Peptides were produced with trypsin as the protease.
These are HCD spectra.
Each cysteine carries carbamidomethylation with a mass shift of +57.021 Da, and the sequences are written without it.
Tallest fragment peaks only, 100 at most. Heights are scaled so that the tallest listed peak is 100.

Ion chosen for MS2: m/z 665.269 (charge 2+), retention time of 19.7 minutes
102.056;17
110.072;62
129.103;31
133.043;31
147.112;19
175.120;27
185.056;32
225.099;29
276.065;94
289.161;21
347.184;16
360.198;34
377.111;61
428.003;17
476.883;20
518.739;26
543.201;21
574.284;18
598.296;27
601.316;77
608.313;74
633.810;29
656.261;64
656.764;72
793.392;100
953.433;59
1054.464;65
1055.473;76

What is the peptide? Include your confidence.
1) CDTCGQTFANR - firm, 99%

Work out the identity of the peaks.
- a1, 133.04
- y1, 175.12
- b2, 276.07
- y2, 289.16
- y3, 360.20
- b3, 377.11
- y9-H2O++, 518.74
- y5, 608.31
- prec-H2O++, 656.26
- prec-H2O++ M+1, 656.76
- y7, 793.39
- y8, 953.43
- y9, 1054.46
- y9 M+1, 1055.47

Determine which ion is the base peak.
m/z 793.392, ion y7, the last 7 residues (GQTFANR), charge 1+.